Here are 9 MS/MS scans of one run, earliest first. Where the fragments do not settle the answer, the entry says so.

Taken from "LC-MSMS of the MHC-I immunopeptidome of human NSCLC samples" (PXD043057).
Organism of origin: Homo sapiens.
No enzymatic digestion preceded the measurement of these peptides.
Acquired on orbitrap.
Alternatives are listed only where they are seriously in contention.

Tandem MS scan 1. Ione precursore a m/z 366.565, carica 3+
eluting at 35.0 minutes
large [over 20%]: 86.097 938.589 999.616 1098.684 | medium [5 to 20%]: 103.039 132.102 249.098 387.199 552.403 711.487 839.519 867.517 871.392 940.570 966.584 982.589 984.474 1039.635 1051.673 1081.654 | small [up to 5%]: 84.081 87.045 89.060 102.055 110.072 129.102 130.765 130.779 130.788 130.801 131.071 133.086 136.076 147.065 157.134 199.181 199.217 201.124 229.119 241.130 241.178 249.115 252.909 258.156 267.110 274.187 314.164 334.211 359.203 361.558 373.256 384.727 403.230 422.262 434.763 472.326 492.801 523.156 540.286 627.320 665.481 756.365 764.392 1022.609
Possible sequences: {"TREPRKVVL": "99%"}
Peak assignments: 84.081 is K-NH3 immonium, 86.097 is L/I immonium, 102.055 is E immonium, 132.102 is y1, 241.130 is b2-NH3, 258.156 is b2, 359.203 is a3, 384.727 is b6(2+), 387.199 is b3, 711.487 is y6, 839.519 is a7, 867.517 is b7, 938.589 is a8, 966.584 is b8
Likely also present: ILDESHERV/3 at m/z 366.52, with 274.187 is y2, 403.230 is y3, 540.286 is y4, 627.320 is y5, 756.365 is y6, 871.392 is y7, 984.474 is y8

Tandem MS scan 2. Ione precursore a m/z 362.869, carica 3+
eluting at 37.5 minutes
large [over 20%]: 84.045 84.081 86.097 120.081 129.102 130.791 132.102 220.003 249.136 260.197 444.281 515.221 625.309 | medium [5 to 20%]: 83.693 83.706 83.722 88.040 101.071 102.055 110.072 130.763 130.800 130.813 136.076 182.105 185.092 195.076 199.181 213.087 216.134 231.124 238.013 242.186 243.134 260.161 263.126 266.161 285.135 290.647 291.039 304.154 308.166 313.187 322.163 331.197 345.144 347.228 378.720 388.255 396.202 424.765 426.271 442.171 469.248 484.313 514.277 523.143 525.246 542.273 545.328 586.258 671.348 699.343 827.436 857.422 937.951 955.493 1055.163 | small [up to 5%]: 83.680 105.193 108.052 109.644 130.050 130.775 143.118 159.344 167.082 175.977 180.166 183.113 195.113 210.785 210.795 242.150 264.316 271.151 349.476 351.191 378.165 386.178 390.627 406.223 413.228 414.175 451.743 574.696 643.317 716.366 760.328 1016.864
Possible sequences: {"KHFETPSKL": "99%"}
Peak assignments: 84.045 is E-H2O immonium, 84.081 is K-NH3 immonium, 86.097 is L/I immonium, 102.055 is E immonium, 110.072 is H immonium, 120.081 is F immonium, 132.102 is y1, 242.186 is y2-H2O, 249.136 is b2-NH3, 260.197 is y2, 263.126 is b4-NH3(2+), 266.161 is b2, 313.187 is PSK internal, 322.163 is b5(2+), 347.228 is y3, 378.165 is FET internal, 396.202 is b3-NH3, 413.228 is b3, 414.175 is HFE internal, 426.271 is y4-H2O, 444.281 is y4, 469.248 is b8-H2O(2+), 514.277 is a4, 515.221 is HFET internal, 525.246 is b4-NH3, 542.273 is b4, 545.328 is y5, 625.309 is b5-H2O, 643.317 is b5, 955.493 is b8

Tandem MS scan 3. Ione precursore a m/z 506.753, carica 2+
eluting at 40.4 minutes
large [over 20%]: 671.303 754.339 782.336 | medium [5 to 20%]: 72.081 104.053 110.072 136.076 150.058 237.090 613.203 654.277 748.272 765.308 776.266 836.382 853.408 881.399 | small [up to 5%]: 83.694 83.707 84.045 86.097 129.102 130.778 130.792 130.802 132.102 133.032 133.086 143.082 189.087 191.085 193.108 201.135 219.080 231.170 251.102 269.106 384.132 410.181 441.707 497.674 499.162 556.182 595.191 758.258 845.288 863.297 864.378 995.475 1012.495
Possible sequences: {"HRDMNQVL": "90%"}
Peak assignments: 72.081 is V immonium, 84.045 is Q-NH3 immonium, 86.097 is L/I immonium, 104.053 is M immonium, 110.072 is H immonium, 132.102 is y1, 231.170 is y2, 654.277 is b5, 754.339 is a6, 765.308 is b6-NH3, 782.336 is b6, 853.408 is a7, 864.378 is b7-NH3, 881.399 is b7, 1012.495 is prec
Likely also present: HMDDGGYSM/2 at m/z 506.68, with 150.058 is y1, 237.090 is y2, 269.106 is b2, 384.132 is b3, 499.162 is b4, 556.182 is b5, 613.203 is b6, 776.266 is b7, 863.297 is b8

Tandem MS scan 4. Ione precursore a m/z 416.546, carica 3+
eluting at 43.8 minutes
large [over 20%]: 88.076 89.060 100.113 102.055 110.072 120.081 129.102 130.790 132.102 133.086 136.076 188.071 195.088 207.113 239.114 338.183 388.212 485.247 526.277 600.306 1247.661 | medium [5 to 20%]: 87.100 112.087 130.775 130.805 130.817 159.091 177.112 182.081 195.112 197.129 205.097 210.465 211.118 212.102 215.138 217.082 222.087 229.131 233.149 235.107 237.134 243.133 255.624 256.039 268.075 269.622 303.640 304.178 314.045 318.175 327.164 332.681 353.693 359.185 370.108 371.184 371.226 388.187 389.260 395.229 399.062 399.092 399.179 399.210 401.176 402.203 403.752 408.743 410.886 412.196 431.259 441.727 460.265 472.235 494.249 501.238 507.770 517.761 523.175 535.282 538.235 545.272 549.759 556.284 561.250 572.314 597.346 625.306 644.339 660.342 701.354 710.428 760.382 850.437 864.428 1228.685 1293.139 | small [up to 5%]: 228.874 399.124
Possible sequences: {"THVFASKESEI": "60%", "THVFASKESEL": "40%"}
I/L variants: identical fragment masses.
Peak assignments, taking the likeliest candidate: 102.055 is E immonium, 110.072 is H immonium, 120.081 is F immonium, 132.102 is y1, 211.118 is a2, 239.114 is b2, 243.133 is y2-H2O, 338.183 is b3, 441.727 is b8-H2O(2+), 485.247 is b4, 494.249 is b9(2+), 549.759 is b10-H2O(2+), 556.284 is b5, 625.306 is b6-H2O

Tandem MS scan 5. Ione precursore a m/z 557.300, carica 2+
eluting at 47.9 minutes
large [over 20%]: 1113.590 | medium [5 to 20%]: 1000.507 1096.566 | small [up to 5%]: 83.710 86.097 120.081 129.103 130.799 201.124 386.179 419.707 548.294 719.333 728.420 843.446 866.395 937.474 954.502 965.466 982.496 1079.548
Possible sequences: {"NRDGRHFVL": "90%"}
Peak assignments: 86.097 is L/I immonium, 120.081 is F immonium, 386.179 is b3, 548.294 is prec-H2O(2+), 719.333 is b6-NH3, 728.420 is y6, 843.446 is y7, 866.395 is b7-NH3, 954.502 is a8, 965.466 is b8-NH3, 982.496 is b8, 1113.590 is prec

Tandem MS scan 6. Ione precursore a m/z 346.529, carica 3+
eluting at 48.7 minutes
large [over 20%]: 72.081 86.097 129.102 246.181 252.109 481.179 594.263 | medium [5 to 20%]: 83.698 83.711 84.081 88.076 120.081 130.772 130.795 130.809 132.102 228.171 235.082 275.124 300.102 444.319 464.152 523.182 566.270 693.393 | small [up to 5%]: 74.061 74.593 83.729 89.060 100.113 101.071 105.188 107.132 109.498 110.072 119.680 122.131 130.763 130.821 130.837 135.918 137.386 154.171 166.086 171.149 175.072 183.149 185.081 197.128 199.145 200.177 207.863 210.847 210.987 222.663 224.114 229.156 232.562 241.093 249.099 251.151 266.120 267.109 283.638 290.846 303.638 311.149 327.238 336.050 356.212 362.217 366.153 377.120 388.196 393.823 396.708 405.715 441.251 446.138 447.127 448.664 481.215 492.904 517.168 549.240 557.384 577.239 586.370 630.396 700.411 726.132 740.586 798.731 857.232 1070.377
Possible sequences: {"NHNDLVVKV": "99%"}
Peak assignments: 72.081 is V immonium, 84.081 is K-NH3 immonium, 86.097 is L/I immonium, 110.072 is H immonium, 171.149 is VV-CO internal, 199.145 is VV internal, 222.663 is y4(2+), 224.114 is a2, 228.171 is y2-H2O, 229.156 is y2-NH3, 235.082 is b2-NH3, 241.093 is b4(2+), 246.181 is y2, 252.109 is b2, 327.238 is y3-H2O, 366.153 is b3, 396.708 is b7(2+), 444.319 is y4, 464.152 is b4-NH3, 481.179 is b4, 566.270 is a5, 577.239 is b5-NH3, 594.263 is b5

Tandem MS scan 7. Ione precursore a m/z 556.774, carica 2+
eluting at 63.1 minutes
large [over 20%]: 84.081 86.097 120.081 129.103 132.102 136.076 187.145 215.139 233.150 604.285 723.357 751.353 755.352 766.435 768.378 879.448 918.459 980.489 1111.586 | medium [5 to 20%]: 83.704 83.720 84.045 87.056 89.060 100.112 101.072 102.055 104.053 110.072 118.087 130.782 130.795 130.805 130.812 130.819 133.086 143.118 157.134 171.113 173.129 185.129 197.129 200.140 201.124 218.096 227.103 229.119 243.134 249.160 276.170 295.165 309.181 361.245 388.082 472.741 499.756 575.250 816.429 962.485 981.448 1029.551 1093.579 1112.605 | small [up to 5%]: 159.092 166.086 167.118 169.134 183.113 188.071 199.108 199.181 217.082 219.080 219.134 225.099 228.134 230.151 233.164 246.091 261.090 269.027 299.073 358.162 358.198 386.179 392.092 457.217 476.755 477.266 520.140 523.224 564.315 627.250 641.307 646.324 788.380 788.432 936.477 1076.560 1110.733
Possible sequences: {"[Gln->pyro-Glu]-QLMERNPEI": "75%"}
Peak assignments: 84.045 is a1, 86.097 is L/I immonium, 87.056 is N immonium, 101.072 is Q immonium, 102.055 is E immonium, 104.053 is M immonium, 132.102 is y1, 197.129 is a2, 243.134 is y2-H2O, 358.198 is y3, 641.307 is b5, 755.352 is b6, 981.448 is b8
Likely also present: NRDAFFKTL/2 at m/z 556.30, with 233.150 is y2, 361.245 is y3, 386.179 is b3, 457.217 is b4, 604.285 is b5, 751.353 is b6, 879.448 is b7

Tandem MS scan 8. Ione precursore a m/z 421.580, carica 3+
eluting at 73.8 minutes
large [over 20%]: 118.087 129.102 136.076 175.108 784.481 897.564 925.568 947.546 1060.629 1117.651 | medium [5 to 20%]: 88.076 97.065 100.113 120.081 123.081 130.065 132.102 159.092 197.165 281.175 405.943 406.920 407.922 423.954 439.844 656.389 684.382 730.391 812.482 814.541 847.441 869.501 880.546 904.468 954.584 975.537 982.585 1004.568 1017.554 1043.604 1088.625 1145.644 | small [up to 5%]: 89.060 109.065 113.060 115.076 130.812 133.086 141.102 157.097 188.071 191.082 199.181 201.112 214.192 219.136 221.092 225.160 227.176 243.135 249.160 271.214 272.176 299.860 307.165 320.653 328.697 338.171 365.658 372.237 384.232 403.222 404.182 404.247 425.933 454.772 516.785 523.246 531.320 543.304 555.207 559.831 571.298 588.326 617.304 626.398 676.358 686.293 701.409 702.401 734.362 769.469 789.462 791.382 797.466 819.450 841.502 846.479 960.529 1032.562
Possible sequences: {"KILDRWIYGV": "99%"}
Peak assignments: 118.087 is y1, 136.076 is Y immonium, 157.097 is y2-H2O, 159.092 is W immonium, 175.108 is y2, 214.192 is a2, 225.160 is b2-NH3, 338.171 is y3, 454.772 is b7-NH3(2+), 571.298 is LDRW internal, 626.398 is b5, 784.481 is a6, 812.482 is b6, 897.564 is a7, 925.568 is b7, 1060.629 is a8, 1088.625 is b8, 1117.651 is a9, 1145.644 is b9

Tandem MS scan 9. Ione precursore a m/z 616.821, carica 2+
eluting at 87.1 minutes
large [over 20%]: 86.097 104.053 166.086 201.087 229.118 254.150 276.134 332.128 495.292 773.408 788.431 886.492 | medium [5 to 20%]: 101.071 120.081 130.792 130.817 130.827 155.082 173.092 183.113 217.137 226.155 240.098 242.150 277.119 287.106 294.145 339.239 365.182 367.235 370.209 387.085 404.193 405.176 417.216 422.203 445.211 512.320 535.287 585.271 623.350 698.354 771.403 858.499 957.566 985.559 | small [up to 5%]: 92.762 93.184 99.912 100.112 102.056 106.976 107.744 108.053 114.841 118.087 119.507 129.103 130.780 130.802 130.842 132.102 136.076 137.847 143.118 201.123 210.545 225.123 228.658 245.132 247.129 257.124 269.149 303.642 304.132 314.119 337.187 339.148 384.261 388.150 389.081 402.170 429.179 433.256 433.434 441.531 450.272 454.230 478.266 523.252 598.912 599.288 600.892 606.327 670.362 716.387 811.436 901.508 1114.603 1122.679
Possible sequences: {"AEMLPGVLQQF": "99%"}
Peak assignments: 86.097 is L/I immonium, 101.071 is Q immonium, 102.056 is E immonium, 104.053 is M immonium, 120.081 is F immonium, 155.082 is PG internal, 166.086 is y1, 173.092 is a2, 201.087 is b2, 217.137 is ML-CO internal, 242.150 is LQ internal, 245.132 is ML internal, 254.150 is PGV internal, 257.124 is QQ internal, 276.134 is y2-H2O, 277.119 is y2-NH3, 294.145 is y2, 304.132 is a3, 314.119 is b3-H2O, 332.128 is b3, 367.235 is LPGV internal, 370.209 is LQQ internal, 404.193 is y3-H2O, 405.176 is y3-NH3, 417.216 is a4, 422.203 is y3, 445.211 is b4, 495.292 is PGVLQ internal, 535.287 is y4, 599.288 is b6, 623.350 is PGVLQQ internal, 670.362 is a7, 698.354 is b7, 771.403 is y7-NH3, 788.431 is y7, 811.436 is b8, 901.508 is y8